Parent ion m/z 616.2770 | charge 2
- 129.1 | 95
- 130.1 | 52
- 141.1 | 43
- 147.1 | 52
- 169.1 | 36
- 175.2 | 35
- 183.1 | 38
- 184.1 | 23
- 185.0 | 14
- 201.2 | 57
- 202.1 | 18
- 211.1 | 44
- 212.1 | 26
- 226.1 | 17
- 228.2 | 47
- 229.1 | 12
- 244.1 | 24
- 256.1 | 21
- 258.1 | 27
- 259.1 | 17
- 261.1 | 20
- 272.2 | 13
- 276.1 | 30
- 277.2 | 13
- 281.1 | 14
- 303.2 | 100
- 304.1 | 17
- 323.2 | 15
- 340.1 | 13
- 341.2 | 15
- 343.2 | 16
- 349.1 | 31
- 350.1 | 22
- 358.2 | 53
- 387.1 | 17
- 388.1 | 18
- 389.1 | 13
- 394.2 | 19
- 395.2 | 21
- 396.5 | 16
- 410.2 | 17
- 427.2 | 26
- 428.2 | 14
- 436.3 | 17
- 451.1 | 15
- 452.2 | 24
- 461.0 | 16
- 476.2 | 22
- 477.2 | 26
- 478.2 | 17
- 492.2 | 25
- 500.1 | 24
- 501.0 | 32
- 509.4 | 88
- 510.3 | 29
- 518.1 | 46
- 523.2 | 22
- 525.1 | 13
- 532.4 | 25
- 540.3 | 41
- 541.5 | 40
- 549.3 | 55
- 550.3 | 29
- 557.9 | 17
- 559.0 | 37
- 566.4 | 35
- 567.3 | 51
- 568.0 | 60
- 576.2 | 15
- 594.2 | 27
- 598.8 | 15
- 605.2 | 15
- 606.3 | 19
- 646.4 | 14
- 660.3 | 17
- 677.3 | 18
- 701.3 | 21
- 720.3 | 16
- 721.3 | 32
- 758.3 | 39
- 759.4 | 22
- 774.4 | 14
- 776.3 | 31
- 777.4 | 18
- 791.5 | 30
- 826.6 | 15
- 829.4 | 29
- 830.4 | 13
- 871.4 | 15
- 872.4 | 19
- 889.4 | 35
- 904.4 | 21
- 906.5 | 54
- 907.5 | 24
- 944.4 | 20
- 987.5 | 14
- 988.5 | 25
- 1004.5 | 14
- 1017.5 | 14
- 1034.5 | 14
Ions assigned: {"y1": 147.1, "y2": 261.1, "y3": 358.2, "y4": 525.1, "y7": 889.4, "y8": 1004.5, "b2": 228.2, "b3": 343.2, "b5": 594.2, "y1-H2O": 129.1, "y3-H2O": 340.1, "y3-NH3": 341.2, "y4-H3PO4": 427.2, "y5-H3PO4": 540.3, "y6-H3PO4": 677.3, "y7-H3PO4": 791.5, "y8-H3PO4": 906.5, "y9-H3PO4": 1034.5, "b2-NH3": 211.1, "b5-H2O": 576.2, "b7-H3PO4": 776.3, "precursor-H3PO4++": 567.3, "b7-H3PO4 iso1": 777.4, "y8-H3PO4 iso1": 907.5}
Best candidate: VQDNHLS(+79.97)PNK, probability 99%
Modified residues: phosphorylation on S7
Molecular formula: C48H79N16O20P
Precursor mass error: +0.0 ppm
Protein: Potassium voltage-gated channel subfamily B member 1 (Kcnb1, Q03717)
Observed mass: 1230.539 Da
Residues the ladder does not order: V1-Q2, N4-H5

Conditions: Biological source: Mus musculus. Tandem mass spectra were obtained on Orbitrap Fusion Lumos. Expect fragment mass errors of up to 0.5 m/z.